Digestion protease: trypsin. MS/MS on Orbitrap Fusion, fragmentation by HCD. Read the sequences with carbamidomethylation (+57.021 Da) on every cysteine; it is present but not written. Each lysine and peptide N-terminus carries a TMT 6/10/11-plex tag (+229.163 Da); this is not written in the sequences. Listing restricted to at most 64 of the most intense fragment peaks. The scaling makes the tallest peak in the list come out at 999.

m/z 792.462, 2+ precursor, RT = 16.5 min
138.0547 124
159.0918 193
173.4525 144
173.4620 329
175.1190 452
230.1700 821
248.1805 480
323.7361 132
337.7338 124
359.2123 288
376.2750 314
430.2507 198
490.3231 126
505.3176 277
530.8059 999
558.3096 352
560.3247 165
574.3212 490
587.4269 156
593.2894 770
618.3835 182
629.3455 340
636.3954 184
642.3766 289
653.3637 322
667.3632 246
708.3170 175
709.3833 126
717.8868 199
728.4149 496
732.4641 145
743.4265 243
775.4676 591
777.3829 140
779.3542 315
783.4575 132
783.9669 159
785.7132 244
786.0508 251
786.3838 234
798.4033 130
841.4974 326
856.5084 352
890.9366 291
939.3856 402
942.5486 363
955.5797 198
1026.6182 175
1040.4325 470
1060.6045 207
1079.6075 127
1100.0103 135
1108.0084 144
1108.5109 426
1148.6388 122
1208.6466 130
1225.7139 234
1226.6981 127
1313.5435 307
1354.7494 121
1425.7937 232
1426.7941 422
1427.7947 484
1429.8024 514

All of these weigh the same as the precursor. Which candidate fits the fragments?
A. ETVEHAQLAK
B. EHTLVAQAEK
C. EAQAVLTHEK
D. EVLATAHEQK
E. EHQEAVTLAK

C = EAQAVLTHEK.

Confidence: 99%
Peak assignments: 230.1700 [whole tag], 359.2123 [b1], 376.2750 [y1], 430.2507 [b2], 505.3176 [y2], 558.3096 [b3], 629.3455 [b4], 642.3766 [y3], 728.4149 [b5], 743.4265 [y4], 783.4575 [p-H2O^2], 841.4974 [b6], 856.5084 [y5], 942.5486 [b7], 955.5797 [y6], 1026.6182 [y7], 1079.6075 [b8], 1208.6466 [b9], 1225.7139 [y9]
Likely interfering peptide: KSPSSDSWTCADTSTER (3+), giving 175.1190 [y1], 593.2894 [y5], 708.3170 [y6], 779.3542 [y7], 939.3856 [y8], 1040.4325 [y9], 1060.6045 [b6], 1313.5435 [y11]